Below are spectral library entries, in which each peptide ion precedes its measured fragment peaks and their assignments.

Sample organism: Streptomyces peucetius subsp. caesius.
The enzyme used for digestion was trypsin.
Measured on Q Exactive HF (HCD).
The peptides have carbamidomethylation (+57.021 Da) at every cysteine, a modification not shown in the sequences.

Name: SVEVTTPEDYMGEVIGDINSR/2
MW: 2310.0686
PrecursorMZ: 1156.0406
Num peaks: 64
159.113 40 a2
175.120 9 y1
183.113 11 int(VT-18)
185.092 11
187.108 45 b2
201.124 15 int(VT)
211.108 8 int(VE-18)
227.103 6 int(PE)
229.118 15 int(VE)
262.152 5 y2
270.109 7
270.145 7
284.161 5
294.146 11
298.140 9 b3-18
301.507 8
312.156 13
316.151 62 b3
342.130 14 int(PED)
354.168 5
371.193 5
376.195 11 y3
384.152 5
387.224 5 a4
395.192 5
399.186 6
413.205 5
415.221 14 b4
417.197 5
467.190 5
480.247 7
482.227 10
483.216 5
489.278 42 y4
498.257 10 b5-18
500.233 13
505.195 5 int(PEDY)
581.294 10
599.307 10 b6-18
604.307 7 y5
661.328 39 y6
670.396 7
729.379 7
774.413 22 y7
873.481 18 y8
921.364 6
925.499 17
1002.507 6
1036.538 7
1037.528 5
1059.546 30 y10
1116.605 5
1166.631 5
1167.642 5
1190.583 21 y11
1353.644 19 y12
1468.679 12 y13
1469.661 9
1597.712 5 y14
1677.736 6 y15-17
1694.772 100 y15
1795.827 12 y16
1896.877 15 y17
1898.833 7
Certainty: confident

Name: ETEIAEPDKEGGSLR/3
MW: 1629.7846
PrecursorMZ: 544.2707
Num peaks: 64
115.087 6
129.103 51
130.086 6
136.074 18
136.086 7
140.071 18
141.102 6
143.082 7
143.118 7
147.113 7
157.134 7 int(IA-28)
158.093 16 y1-17
173.093 16 int(AE-28)
175.119 100 y1
185.092 16
185.129 8 int(IA)
185.165 6
195.076 12
197.129 9
200.139 13
201.087 11 int(AE)
203.103 10 a2
213.087 24 b2-18
215.139 10
224.143 8
226.119 6
228.135 12
231.097 7 b2
244.130 6 int(DK)
257.124 54
261.156 8
271.177 24 y2-17
288.203 12 y2
301.514 6
308.210 7
324.120 8
325.188 6
341.183 8 int(PDK)
342.134 12 b3-18
342.215 29
368.192 11
370.209 18
373.710 11 y7^2
385.220 26
427.217 5
432.257 6 y4
455.216 8 b4-18
470.227 5 int(EPDK)
470.746 7 y9-18^2
479.751 55 y9^2
489.278 33 y5
509.283 7
510.274 12
526.325 10
527.296 30
528.290 7
535.264 22 y10-18^2
579.788 11 y11^2
618.319 31 y6
710.334 10
746.418 17 y7
842.451 6
861.440 10 y8
958.493 30 y9
Certainty: confident